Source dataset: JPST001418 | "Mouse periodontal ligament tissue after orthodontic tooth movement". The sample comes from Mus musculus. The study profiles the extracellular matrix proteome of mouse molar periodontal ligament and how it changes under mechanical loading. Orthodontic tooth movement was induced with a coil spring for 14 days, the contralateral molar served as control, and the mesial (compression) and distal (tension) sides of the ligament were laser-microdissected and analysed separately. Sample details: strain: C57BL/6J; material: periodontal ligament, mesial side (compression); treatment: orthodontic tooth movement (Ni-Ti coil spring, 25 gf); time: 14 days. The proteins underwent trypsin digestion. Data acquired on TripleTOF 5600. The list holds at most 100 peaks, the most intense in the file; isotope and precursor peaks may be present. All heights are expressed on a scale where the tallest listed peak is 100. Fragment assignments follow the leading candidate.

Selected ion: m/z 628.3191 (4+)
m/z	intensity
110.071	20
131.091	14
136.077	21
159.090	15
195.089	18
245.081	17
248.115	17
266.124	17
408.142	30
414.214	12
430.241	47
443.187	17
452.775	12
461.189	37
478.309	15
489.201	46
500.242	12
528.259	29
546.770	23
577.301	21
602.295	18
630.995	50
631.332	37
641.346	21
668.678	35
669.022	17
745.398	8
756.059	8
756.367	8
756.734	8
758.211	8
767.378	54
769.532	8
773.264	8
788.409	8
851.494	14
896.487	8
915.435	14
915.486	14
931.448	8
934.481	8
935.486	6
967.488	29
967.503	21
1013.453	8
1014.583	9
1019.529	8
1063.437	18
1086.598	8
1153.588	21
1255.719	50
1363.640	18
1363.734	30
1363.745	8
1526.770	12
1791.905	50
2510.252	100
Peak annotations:
- immonium H, 110.07
- immonium Y, 136.08
- immonium W, 159.09
- int. GH, 195.09
- b2, 245.08
- int. AGH, 266.12
- b3, 408.14
- y4, 430.24
- b4-H2O, 489.20
- y10²⁺, 577.30
- b5-H2O, 602.30
- y17³⁺, 631.00
- y17³⁺ isotope, 631.33
- y18³⁺, 668.68
- y20³⁺, 756.06
- y7, 767.38
- y9, 967.50
- y10, 1153.59
- y12, 1363.73
- y13, 1526.77
- y16, 1791.91
- prec, 2510.25
Plausible peptides:
#1 EDYVLVAGHYPIWSIAEHGPTR, confident
Modifications: none
Calculated monoisotopic mass: 2509.2390 Da
Mass error: +3.3 ppm
Explained intensity: 57%
Bond coverage: 11 of 21
Protein: Tartrate-resistant acid phosphatase type 5 (Acp5, Q05117)
Residues: 199-220
Measured neutral mass: 2509.247 Da
Order taken from the database: E1-D2, A7-H9, P11-I12, S14-I15, A16-H18, G19-R22